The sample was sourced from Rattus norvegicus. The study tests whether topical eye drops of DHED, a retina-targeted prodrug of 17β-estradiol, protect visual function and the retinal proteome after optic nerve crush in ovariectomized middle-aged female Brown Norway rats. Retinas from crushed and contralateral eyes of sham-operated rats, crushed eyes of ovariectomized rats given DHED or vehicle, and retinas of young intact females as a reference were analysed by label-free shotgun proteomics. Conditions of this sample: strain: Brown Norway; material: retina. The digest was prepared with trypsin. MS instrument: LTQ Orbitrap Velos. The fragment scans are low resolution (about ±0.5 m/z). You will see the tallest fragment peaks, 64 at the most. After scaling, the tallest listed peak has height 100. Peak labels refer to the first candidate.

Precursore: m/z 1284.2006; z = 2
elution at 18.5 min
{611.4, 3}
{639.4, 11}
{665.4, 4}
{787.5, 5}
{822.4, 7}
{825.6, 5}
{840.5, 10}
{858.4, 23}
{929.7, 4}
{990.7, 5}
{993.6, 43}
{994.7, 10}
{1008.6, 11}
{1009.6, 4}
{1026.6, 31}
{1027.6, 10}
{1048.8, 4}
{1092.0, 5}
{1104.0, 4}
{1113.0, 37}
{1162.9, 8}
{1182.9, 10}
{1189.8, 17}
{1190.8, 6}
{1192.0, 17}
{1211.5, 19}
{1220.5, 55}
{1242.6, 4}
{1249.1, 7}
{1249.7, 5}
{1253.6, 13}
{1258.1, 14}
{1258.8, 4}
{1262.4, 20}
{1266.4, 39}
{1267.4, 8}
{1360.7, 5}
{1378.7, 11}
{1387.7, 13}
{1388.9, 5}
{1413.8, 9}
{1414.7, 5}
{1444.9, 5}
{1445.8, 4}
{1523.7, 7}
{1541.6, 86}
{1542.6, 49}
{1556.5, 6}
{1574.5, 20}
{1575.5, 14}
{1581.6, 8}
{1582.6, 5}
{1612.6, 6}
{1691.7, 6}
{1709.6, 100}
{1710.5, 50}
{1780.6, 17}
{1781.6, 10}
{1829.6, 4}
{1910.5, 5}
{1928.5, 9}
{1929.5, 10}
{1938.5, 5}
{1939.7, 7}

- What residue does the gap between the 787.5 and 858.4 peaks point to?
  Subtraction gives 70.9, which matches the residue mass of alanine (A) (71.0).

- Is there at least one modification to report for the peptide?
  No, none.

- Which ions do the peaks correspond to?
  639.4 is y6, 825.6 is y8 +SV, 993.6 is y10 +PA, 1189.8 is y12 +PV, 1387.7 is y14 +PT, 1444.9 is y15 +G, 1541.6 is y16 +P, 1709.6 is y18 +PA, 1113.0 is y24^2, 1192.0 is y26^2 +GT, 787.5 is b9, 858.4 is b10 +A, 1026.6 is b12 +PA, 1378.7 is b16, 1523.7 is y16-H2O, 1182.9 is y26-H2O^2, 611.4 is b7-H2O, 840.5 is b10-H2O, 1008.6 is b12-H2O, 1360.7 is b16-H2O, 1249.7 is a15, 994.7 is y10 M+1, 1027.6 is b12 M+1, 1190.8 is y12 M+1, 1388.9 is y14 M+1, 1445.8 is y15 M+1, 1542.6 is y16 M+1, 1710.5 is y18 M+1

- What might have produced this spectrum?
  * GKGTPSTGTAPAPGPTPVPASVPRPAAK 0.99

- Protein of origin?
  Beta-crystallin B1 (Crybb1, P02523), residues 21 to 48.

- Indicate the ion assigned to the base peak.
  The ion observed at m/z 1709.6 is y18. It represents the last 18 residues (PAPGPTPVPASVPRPAAK), charge 1+.